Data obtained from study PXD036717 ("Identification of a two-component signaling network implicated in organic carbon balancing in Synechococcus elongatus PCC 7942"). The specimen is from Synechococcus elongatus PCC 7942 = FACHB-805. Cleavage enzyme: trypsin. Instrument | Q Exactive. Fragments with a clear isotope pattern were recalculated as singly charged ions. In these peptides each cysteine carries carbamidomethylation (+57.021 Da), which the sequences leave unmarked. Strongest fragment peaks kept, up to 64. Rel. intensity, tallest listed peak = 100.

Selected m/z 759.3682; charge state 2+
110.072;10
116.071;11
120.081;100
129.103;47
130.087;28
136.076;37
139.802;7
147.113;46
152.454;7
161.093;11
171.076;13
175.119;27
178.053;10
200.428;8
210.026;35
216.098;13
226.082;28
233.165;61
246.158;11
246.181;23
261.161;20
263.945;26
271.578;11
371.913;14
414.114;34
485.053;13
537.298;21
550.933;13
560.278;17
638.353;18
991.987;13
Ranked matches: {"IFNQM(+15.99)TETYQVK": 0.90}
Modifications: oxidation on M5; Error: -0.9 ppm; Backbone bonds with an ion: 5 of 11; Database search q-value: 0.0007; Protein: SqdB (sqdB, Q54734); Protein positions: 299-310; Protein's organism: Synechococcus elongatus; Measured neutral mass: 1516.722 Da
Matched peaks:
120.08 → F immonium
129.10 → y1-H2O
130.09 → y1-NH3
136.08 → Y immonium
147.11 → y1
233.17 → a2
246.18 → y2
261.16 → b2
537.30 → y4
638.35 → y5